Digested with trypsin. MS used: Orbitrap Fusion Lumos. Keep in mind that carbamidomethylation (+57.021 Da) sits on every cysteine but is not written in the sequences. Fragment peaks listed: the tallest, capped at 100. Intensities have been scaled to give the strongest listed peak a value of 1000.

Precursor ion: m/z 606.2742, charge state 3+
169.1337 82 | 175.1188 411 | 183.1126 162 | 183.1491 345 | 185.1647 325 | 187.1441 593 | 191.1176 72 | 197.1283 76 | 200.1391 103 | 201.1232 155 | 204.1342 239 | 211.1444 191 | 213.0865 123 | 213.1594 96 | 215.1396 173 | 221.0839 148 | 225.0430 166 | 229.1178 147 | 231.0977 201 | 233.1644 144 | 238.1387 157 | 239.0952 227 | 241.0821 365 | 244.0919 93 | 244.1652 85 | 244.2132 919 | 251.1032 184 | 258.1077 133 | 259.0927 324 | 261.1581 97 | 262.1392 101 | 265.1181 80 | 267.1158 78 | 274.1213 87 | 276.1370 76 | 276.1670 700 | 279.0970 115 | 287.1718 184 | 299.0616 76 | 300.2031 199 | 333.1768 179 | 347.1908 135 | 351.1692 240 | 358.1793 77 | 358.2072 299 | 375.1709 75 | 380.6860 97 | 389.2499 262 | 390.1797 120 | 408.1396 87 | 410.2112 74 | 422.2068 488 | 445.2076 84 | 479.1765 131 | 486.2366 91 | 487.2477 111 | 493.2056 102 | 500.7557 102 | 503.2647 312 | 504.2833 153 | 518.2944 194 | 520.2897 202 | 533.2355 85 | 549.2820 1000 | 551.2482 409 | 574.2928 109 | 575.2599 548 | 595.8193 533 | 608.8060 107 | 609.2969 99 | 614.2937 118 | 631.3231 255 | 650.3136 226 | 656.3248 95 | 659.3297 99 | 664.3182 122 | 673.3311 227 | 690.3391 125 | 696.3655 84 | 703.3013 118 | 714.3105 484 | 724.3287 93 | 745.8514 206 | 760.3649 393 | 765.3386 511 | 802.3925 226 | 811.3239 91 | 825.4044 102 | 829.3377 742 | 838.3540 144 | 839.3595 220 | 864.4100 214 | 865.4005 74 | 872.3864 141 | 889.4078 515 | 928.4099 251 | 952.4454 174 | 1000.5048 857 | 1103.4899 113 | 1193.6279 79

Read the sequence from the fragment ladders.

With a charge of 3+, the precursor at m/z 606.2742 amounts to 1815.801 Da as a neutral molecule.

y ladder from the C-terminus, baseline water + proton = 19.018:
y2 204.1342: +185.1164 = a gap that may be G + K (this step gives no order)
y3 351.1692: +147.0350 = M(+15.99)
y4 422.2068: +71.0376 = A
y5 551.2482: +129.0414 = E
y6 714.3105: +163.0623 = Y
y7 829.3377: +115.0272 = D
y8 928.4099: +99.0722 = V
Final y -> MH+: 888.40 = a stretch of undetermined residues

Stepping through the b ions from the N-terminus, beginning from a proton (1.007):
b2 276.1370: +275.1297 = a gap that may be F + Q, or K + M(+15.99) (this step gives no order)
b3 390.1797: +114.0427 = N
b4 503.2647: +113.0850 = L/I
b5 631.3231: +128.0584 = Q
b6 760.3649: +129.0418 = E
b7 889.4078: +129.0429 = E

Result: <275.1297>NLQEEVDYEAM[Oxidation]<185.1164>, incomplete where a mass is shown. L is written for L/I.

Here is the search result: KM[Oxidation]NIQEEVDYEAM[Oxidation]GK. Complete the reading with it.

275.1297 = KM[Oxidation] (calculated 275.130)
185.1164 = GK (calculated 185.116)
The whole peptide comes to 1815.802 Da, against 1815.801 measured.

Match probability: 99%
Fragment matches: 204.1342 y2 | 276.1370 b2 | 287.1718 y3-CH4SO | 351.1692 y3 | 358.2072 y4-CH4SO | 375.1709 M[Oxidation]NI internal | 380.6860 b6²⁺ | 390.1797 b3 | 408.1396 DYE internal | 422.2068 y4 | 445.2076 b7²⁺ | 479.1765 DYEA internal | 486.2366 b4-NH3 | 487.2477 y5-CH4SO | 503.2647 b4 | 533.2355 y5-H2O | 551.2482 y5 | 614.2937 b5-NH3 | 631.3231 b5 | 650.3136 y6-CH4SO | 696.3655 b6-CH4SO | 714.3105 y6 | 760.3649 b6 | 765.3386 y7-CH4SO | 811.3239 y7-H2O | 825.4044 b7-CH4SO | 829.3377 y7 | 864.4100 y8-CH4SO | 872.3864 b7-NH3 | 889.4078 b7 | 928.4099 y8